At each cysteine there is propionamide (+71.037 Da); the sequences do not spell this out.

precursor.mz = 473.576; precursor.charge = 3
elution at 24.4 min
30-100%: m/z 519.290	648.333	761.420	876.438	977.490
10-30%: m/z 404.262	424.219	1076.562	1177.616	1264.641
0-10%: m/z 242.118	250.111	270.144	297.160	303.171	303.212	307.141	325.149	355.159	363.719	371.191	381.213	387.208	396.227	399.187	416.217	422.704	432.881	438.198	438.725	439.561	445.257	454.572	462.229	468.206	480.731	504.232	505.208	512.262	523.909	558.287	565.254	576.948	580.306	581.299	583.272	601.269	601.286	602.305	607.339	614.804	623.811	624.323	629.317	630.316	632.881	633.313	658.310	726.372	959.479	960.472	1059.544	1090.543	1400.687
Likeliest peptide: GPSTVTDLEDTKR, secure
PTMs: none; Elemental formula: C58H99N17O24; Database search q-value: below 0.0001; Source protein: AP-2 complex subunit alpha-2 (AP2A2, O94973); Residues: 620-632; Species: Homo sapiens; Neutral mass: 1417.706 Da
Ion assignments:
242.118  b3
303.212  y2
325.149  b4-H2O
381.213  y6++
404.262  y3
424.219  b5-H2O
438.725  y7++
454.572  y12+++
480.731  y8-NH3++
519.290  y4
580.306  y10-H2O++
601.286  internal PSTVTD
623.811  y11-H2O++
630.316  y5-H2O
648.333  y5
658.310  b7
761.420  y6
876.438  y7
959.479  y8-H2O
960.472  y8-NH3
977.490  y8
1059.544  y9-NH3
1076.562  y9
1177.616  y10
1264.641  y11

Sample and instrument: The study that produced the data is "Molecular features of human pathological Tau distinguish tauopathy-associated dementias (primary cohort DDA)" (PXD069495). Taxon: Homo sapiens. Conditions of this sample: material: cerebral cortex; clinical group: chronic traumatic encephalopathy; extract: sarkosyl-insoluble fraction. Digestion of the proteins employed trypsin. Note that the instrument was timsTOF Pro.